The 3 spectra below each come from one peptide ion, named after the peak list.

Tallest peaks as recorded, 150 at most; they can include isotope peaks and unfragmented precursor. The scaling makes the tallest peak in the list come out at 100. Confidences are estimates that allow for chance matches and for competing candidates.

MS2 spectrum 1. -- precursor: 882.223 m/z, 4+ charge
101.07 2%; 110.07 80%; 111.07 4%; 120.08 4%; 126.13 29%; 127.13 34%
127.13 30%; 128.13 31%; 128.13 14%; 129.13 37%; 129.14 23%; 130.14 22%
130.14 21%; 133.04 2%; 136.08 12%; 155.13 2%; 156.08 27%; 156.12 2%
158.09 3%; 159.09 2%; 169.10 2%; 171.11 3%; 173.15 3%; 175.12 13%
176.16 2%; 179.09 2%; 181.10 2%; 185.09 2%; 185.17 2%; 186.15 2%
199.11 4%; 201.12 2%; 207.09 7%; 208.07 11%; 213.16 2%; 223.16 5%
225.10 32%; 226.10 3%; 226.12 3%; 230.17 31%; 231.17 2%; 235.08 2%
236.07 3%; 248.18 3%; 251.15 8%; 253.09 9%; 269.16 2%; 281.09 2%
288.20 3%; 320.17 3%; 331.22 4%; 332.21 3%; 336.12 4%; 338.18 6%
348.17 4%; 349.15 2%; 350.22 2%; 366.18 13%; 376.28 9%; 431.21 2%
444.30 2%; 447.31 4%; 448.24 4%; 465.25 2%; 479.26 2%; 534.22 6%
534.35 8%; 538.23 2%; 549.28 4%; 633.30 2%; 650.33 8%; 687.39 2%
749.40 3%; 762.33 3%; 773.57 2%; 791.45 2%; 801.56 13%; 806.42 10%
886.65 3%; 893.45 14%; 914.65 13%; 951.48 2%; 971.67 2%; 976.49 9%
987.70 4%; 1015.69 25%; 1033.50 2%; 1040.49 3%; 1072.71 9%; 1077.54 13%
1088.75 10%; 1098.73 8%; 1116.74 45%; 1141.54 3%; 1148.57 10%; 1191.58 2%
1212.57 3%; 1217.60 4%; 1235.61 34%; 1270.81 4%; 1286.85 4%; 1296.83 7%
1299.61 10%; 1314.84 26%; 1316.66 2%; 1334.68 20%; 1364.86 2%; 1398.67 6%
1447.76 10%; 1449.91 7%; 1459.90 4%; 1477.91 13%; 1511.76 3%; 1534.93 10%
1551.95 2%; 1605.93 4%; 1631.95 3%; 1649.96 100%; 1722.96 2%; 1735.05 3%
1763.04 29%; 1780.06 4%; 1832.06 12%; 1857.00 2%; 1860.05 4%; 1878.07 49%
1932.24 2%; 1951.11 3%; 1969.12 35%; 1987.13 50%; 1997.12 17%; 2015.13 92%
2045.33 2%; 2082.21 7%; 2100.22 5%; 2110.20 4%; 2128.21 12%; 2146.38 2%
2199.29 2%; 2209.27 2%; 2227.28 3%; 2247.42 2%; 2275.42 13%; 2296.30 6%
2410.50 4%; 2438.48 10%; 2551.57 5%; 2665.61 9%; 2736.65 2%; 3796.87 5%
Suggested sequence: [TMT6plex]-TLK[TMT6plex]LTTPTYGDLN[Deamidated]HLVSATM[Oxidation]SGVTTC[Carbamidomethyl]LR
Match confidence: fairly confident, 90%
Assigned peaks: [(110.07, "immonium H"), (111.07, "immonium H 13C"), (126.13, "reporter"), (127.13, "reporter"), (127.13, "reporter"), (128.13, "reporter"), (128.13, "reporter"), (129.13, "reporter"), (129.14, "reporter"), (130.14, "reporter"), (130.14, "reporter"), (133.04, "immonium C(cam)"), (136.08, "immonium Y"), (158.09, "y(1)-NH3"), (171.11, "int(TP-CO)"), (175.12, "y(1)"), (181.10, "int(TP-H2O)"), (185.17, "int(LV-CO)"), (199.11, "int(TP)"), (201.12, "int(VT)"), (213.16, "int(LV)"), (223.16, "int(HL-CO)"), (225.10, "int(N[Deamidated]H-CO)"), (226.10, "int(N[Deamidated]H-CO) 13C"), (230.17, "whole tag"), (231.17, "whole tag 13C"), (251.15, "int(HL)"), (253.09, "int(N[Deamidated]H)"), (288.20, "y(2)"), (331.22, "b(1)"), (336.12, "int(YGD)"), (350.22, "int(HLV)"), (366.18, "int(LN[Deamidated]H)"), (431.21, "y(3)-NH3"), (444.30, "b(2)"), (448.24, "y(3)"), (465.25, "int(N[Deamidated]HLV)"), (479.26, "int(LN[Deamidated]HL)"), (534.22, "int(PTYGD)"), (549.28, "y(4)"), (633.30, "y(5)-NH3"), (650.33, "y(5)"), (749.40, "y(6)"), (773.57, "a(3)"), (801.56, "b(3)"), (806.42, "y(7)"), (886.65, "a(4)"), (893.45, "y(8)"), (914.65, "b(4)"), (976.49, "y(9)-CH4SO"), (987.70, "a(5)"), (1015.69, "b(5)"), (1040.49, "y(9)"), (1077.54, "y(10)-CH4SO"), (1088.75, "a(6)"), (1098.73, "b(6)-H2O"), (1116.74, "b(6)"), (1141.54, "y(10)"), (1148.57, "y(11)-CH4SO"), (1212.57, "y(11)"), (1235.61, "y(12)-CH4SO"), (1286.85, "a(8)"), (1296.83, "b(8)-H2O"), (1299.61, "y(12)"), (1314.84, "b(8)"), (1334.68, "y(13)-CH4SO"), (1398.67, "y(13)"), (1447.76, "y(14)-CH4SO"), (1449.91, "a(9)"), (1459.90, "b(9)-H2O"), (1477.91, "b(9)"), (1511.76, "y(14)"), (1534.93, "b(10)"), (1631.95, "b(11)-H2O"), (1649.96, "b(11)"), (1735.05, "a(12)"), (1763.04, "b(12)"), (1860.05, "b(13)-H2O"), (1878.07, "b(13)"), (1987.13, "a(14)"), (1997.12, "b(14)-H2O"), (2015.13, "b(14)"), (2100.22, "a(15)"), (2110.20, "b(15)-H2O"), (2128.21, "b(15)"), (2199.29, "a(16)"), (2209.27, "b(16)-H2O"), (2227.28, "b(16)"), (2296.30, "b(17)-H2O")]

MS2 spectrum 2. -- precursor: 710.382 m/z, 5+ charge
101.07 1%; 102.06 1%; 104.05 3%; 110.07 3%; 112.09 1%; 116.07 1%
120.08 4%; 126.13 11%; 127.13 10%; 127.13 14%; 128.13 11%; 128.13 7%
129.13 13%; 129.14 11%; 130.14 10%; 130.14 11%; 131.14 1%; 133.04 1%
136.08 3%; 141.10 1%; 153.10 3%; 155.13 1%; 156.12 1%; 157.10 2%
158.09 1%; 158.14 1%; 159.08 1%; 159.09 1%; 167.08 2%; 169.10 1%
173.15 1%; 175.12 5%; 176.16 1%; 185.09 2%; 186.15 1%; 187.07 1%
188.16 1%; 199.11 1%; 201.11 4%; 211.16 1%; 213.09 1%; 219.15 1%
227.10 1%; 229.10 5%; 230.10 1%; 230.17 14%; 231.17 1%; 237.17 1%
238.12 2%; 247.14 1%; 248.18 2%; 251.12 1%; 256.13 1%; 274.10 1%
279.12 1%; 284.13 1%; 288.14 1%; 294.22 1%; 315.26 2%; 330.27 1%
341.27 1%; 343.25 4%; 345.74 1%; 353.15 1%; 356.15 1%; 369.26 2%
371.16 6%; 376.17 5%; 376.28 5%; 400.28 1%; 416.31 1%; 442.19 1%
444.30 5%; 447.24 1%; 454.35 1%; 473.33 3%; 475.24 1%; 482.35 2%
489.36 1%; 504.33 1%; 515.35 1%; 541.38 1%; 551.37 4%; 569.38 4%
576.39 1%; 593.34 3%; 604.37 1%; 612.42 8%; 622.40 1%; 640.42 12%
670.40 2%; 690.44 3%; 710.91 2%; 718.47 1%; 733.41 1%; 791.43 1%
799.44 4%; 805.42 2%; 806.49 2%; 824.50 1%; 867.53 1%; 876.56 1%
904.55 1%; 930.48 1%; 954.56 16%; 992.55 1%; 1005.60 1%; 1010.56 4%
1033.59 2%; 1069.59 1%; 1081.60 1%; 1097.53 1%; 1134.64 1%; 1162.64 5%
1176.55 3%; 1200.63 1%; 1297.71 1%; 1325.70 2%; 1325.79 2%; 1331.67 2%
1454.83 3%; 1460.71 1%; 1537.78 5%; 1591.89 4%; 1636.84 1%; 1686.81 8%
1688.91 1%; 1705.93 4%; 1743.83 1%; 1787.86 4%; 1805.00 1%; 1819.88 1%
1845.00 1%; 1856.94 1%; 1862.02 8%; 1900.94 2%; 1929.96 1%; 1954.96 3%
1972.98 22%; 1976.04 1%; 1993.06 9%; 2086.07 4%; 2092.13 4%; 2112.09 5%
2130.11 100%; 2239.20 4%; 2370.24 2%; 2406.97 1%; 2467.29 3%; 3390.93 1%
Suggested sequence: RVIISAPSADAPMFVMGVNHEK[TMT6plex]YDNSLK[TMT6plex]
Match confidence: confident, 99%
Assigned peaks: [(102.06, "immonium E"), (104.05, "immonium M"), (110.07, "immonium H"), (112.09, "immonium R-NH3"), (120.08, "b(2)-NH3(2+)"), (126.13, "reporter"), (127.13, "reporter"), (127.13, "reporter"), (128.13, "reporter"), (128.13, "reporter"), (129.13, "reporter"), (129.14, "reporter"), (130.14, "reporter"), (130.14, "reporter"), (131.14, "reporter"), (136.08, "immonium Y"), (230.17, "whole tag"), (231.17, "whole tag 13C"), (238.12, "int(SAP-H2O)"), (256.13, "int(SAP)"), (274.10, "int(SAD)"), (284.13, "int(DAP)"), (288.14, "int(VMG)"), (341.27, "a(3)"), (369.26, "b(3)"), (371.16, "int(PSAD)"), (376.17, "int(PMF)"), (376.28, "y(1)"), (442.19, "int(PSADA)"), (454.35, "a(4)"), (475.24, "int(PMFV)"), (482.35, "b(4)"), (489.36, "y(2)"), (541.38, "a(5)"), (551.37, "b(5)-H2O"), (569.38, "b(5)"), (576.39, "y(3)"), (612.42, "a(6)"), (622.40, "b(6)-H2O"), (640.42, "b(6)"), (690.44, "y(4)"), (806.49, "b(8)-H2O"), (824.50, "b(8)"), (992.55, "b(10)-H2O"), (1010.56, "b(10)"), (1081.60, "b(11)"), (1325.79, "y(7)"), (1454.83, "y(8)"), (1591.89, "y(9)"), (1688.91, "y(10)-NH3"), (1705.93, "y(10)"), (1805.00, "y(11)"), (1845.00, "y(12)-NH3"), (1862.02, "y(12)"), (1976.04, "y(13)-NH3"), (1993.06, "y(13)"), (2092.13, "y(14)"), (2239.20, "y(15)"), (2370.24, "y(16)"), (2467.29, "y(17)")]

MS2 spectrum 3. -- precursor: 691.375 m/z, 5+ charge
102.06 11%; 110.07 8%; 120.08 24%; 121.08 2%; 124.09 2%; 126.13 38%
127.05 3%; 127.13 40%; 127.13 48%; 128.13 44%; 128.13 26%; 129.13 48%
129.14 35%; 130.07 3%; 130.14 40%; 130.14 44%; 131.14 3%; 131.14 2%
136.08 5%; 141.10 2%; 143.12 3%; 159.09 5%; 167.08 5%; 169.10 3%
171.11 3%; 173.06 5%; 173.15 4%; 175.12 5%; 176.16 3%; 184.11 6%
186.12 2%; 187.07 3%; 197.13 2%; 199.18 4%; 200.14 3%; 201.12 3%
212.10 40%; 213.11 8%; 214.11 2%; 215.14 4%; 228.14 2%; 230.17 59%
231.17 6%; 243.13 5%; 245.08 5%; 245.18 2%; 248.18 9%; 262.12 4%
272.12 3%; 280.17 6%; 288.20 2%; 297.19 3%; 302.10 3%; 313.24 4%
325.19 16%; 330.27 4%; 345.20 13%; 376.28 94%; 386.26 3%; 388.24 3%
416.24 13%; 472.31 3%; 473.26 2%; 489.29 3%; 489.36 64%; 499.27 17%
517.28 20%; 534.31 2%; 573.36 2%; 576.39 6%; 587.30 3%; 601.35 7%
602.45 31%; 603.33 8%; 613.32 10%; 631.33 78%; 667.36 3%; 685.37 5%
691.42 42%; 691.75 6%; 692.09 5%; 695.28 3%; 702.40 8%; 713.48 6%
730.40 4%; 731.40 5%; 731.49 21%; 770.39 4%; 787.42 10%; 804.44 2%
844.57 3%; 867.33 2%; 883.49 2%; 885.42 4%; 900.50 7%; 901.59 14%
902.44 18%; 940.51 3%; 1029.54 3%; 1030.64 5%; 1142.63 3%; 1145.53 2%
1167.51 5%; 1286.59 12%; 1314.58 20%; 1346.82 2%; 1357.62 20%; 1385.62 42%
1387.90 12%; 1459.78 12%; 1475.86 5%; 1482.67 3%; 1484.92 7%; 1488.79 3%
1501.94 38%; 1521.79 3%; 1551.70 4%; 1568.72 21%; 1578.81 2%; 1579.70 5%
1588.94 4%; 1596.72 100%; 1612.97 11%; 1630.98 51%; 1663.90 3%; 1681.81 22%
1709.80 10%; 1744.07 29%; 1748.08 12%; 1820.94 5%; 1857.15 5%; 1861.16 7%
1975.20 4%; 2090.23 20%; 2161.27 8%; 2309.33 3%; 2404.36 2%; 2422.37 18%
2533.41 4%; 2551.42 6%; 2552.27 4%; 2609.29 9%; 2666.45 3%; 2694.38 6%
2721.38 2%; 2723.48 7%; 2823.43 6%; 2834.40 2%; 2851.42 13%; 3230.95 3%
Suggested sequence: [TMT6plex]-DATNVGDEGGFAPNILENK[TMT6plex]EGLELLK[TMT6plex] with a sodium ion in place of a proton (+21.982 Da) (unlocalised)
Match confidence: fairly confident, 90%
Assigned peaks: [(102.06, "immonium E"), (120.08, "immonium F"), (121.08, "immonium F 13C"), (126.13, "reporter"), (127.13, "reporter"), (127.13, "reporter"), (128.13, "reporter"), (128.13, "reporter"), (129.13, "reporter"), (129.14, "reporter"), (130.14, "reporter"), (130.14, "reporter"), (131.14, "reporter"), (131.14, "reporter"), (141.10, "int(AP-CO)"), (143.12, "int(GL-CO)"), (169.10, "int(AP)"), (171.11, "int(GL)"), (173.06, "int(GD)"), (184.11, "int(PN-CO)"), (187.07, "int(EG)"), (200.14, "int(NI-CO)"), (212.10, "int(PN)"), (213.11, "int(PN) 13C"), (214.11, "int(PN) 13C2"), (215.14, "int(LE-CO)"), (228.14, "int(NI)"), (230.17, "whole tag"), (231.17, "whole tag 13C"), (243.13, "int(LE)"), (245.18, "y(2)(2+)"), (262.12, "int(GGF)"), (272.12, "int(VGD)"), (325.19, "int(PNI)"), (345.20, "b(1)"), (376.28, "y(1)"), (388.24, "a(2)"), (416.24, "b(2)"), (472.31, "int(NK[TMT6plex])"), (489.29, "a(3)"), (489.36, "y(2)"), (499.27, "b(3)-H2O"), (517.28, "b(3)"), (601.35, "int(ENK[TMT6plex])"), (602.45, "y(3)"), (603.33, "a(4)"), (613.32, "b(4)-H2O"), (631.33, "b(4)"), (702.40, "a(5)"), (713.48, "y(4)-H2O"), (730.40, "b(5)"), (731.49, "y(4)"), (770.39, "b(6)-NH3"), (787.42, "b(6)"), (844.57, "y(5)"), (885.42, "b(7)-NH3"), (901.59, "y(6)"), (902.44, "b(7)"), (1030.64, "y(7)"), (1167.51, "b(10)"), (1286.59, "a(11)"), (1314.58, "b(11)"), (1357.62, "a(12)"), (1385.62, "b(12)"), (1387.90, "y(8)"), (1459.78, "y(23)-H2O(2+)"), (1482.67, "b(13)"), (1484.92, "y(9)-NH3"), (1501.94, "y(9)"), (1568.72, "a(14)"), (1579.70, "b(14)-NH3"), (1596.72, "b(14)"), (1612.97, "y(10)-H2O"), (1630.98, "y(10)"), (1681.81, "a(15)"), (1709.80, "b(15)"), (1744.07, "y(11)"), (1857.15, "y(12)"), (2533.41, "y(19)-H2O"), (2551.42, "y(19)"), (2552.27, "b(20)"), (2609.29, "b(21)"), (2666.45, "y(20)"), (2723.48, "y(21)"), (2823.43, "a(23)"), (2834.40, "b(23)-NH3"), (2851.42, "b(23)")]

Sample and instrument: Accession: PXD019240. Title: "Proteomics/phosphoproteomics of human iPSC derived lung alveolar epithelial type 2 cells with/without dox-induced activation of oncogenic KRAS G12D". Taxon: Homo sapiens. Digestion enzyme: trypsin. The instrument was Q Exactive HF-X. Note that fragments of known charge are reported as if singly charged.